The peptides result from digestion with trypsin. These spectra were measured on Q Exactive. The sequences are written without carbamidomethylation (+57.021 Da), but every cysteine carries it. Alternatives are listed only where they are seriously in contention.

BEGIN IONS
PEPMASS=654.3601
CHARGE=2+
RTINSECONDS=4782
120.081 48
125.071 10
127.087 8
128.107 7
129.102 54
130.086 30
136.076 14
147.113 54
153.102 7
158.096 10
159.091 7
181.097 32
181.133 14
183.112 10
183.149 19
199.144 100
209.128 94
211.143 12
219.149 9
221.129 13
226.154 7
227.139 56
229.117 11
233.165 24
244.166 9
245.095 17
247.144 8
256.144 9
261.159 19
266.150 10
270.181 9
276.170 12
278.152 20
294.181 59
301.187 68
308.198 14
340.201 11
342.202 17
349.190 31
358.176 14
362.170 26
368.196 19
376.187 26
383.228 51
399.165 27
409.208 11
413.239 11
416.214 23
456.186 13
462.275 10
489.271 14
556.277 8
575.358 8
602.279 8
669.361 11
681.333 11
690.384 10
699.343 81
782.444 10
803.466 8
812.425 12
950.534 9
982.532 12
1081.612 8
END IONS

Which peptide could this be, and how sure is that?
{"M(+15.99)PIFLDLIAMK": 0.99}

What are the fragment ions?
147.11 is y1 +K | 278.15 is y2 +M | 349.19 is y3 +A | 462.28 is y4 +I | 575.36 is y5 +L | 690.38 is y6 +D | 803.47 is y7 +L | 950.53 is y8 +F | 245.10 is b2 +M(+15.99)P | 358.18 is b3 +I | 129.10 is y1-H2O | 130.09 is y1-NH3 | 181.10 is b2-CH4SO | 294.18 is b3-CH4SO | 669.36 is b6-CH4SO | 782.44 is b7-CH4SO | 120.08 is imm F